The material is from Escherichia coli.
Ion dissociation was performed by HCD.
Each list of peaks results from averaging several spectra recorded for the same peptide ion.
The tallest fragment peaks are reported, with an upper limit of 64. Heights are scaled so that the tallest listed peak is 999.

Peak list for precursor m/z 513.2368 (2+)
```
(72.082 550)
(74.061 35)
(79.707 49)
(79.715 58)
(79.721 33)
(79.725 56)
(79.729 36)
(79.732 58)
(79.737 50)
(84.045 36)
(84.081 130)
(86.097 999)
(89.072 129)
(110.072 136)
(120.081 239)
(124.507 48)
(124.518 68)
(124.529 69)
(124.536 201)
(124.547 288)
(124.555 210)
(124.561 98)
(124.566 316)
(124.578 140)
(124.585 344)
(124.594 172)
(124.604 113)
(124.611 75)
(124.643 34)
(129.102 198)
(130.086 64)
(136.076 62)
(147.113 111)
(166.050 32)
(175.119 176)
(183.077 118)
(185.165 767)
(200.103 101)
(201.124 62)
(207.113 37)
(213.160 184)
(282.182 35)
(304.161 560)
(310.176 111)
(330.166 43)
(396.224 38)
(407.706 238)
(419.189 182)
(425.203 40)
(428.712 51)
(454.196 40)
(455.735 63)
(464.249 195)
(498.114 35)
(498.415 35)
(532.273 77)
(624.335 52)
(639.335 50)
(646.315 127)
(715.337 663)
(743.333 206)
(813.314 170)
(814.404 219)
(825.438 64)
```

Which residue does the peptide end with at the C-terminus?
R, that is, arginine.

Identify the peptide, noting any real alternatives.
#1 LVS[Phospho]NIDER - 99%

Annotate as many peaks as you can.
175.12  y1+
304.16  y2+
419.19  y3+
532.27  y4+
646.32  y5+
813.31  y6+
213.16  b2+
715.34  y6-H3PO4+
814.40  y7-H3PO4+
407.71  y7-H3PO4++
282.18  b3-H3PO4+
396.22  b4-H3PO4+
624.34  b6-H3PO4+
185.17  a2+
464.25  precursor-H3PO4++
72.08  imm. V
84.05  imm. E-H2O
86.10  imm. L/I

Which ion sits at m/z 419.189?
The annotation at m/z 419.189 is y3+, which stands for the last 3 residues (DER), charge 1+.